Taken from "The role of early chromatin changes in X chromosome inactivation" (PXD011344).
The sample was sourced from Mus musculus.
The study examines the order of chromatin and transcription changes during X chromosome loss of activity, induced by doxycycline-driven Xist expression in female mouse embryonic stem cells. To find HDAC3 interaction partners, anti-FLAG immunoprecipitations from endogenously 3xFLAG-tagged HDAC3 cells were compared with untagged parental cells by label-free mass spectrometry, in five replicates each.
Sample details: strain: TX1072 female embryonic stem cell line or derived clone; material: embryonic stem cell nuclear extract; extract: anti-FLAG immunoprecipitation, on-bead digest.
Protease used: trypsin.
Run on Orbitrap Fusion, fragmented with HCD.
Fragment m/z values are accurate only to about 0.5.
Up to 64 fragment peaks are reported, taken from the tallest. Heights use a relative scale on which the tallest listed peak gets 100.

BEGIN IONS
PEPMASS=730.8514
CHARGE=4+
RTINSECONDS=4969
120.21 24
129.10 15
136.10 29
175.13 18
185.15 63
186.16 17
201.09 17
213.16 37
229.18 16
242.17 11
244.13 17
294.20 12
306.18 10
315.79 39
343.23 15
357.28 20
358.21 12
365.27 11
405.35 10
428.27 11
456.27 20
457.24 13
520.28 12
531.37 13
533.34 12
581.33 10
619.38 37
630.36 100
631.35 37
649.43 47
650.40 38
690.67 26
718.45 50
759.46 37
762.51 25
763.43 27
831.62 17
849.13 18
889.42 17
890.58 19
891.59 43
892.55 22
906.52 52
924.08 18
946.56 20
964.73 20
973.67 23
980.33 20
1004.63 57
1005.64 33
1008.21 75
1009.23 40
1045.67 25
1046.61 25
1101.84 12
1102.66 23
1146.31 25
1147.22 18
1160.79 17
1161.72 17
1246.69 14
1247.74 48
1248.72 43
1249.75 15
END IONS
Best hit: RVTYVVLDEADRM(ox)FDMGFEPQVMR
Match confidence: tentative, 55%
Other possibilities: RVTYVVLDEADRMFDM(ox)GFEPQVMR - tentative, 40%
Positional isomers that this scan does not fully resolve.
Neutral mass: 2919.376 Da
Peak labels under the best match: 630.36 y5; 1008.21 b17^2+; 906.52 y7; 718.45 b6; 315.79 y5^2+; 619.38 b5; 631.35 y5 13C; 759.46 y6; 136.10 Imm-Y; 1045.67 y17^2+; 1146.31 b19^2+; 120.21 Imm-F; 946.56 b8; 357.28 b3; 175.13 y1; 831.62 b7; 889.42 y7-NH3 or y22^3+; 129.10 a1; 520.28 b4; 533.34 y4; 405.35 y3; 306.18 y2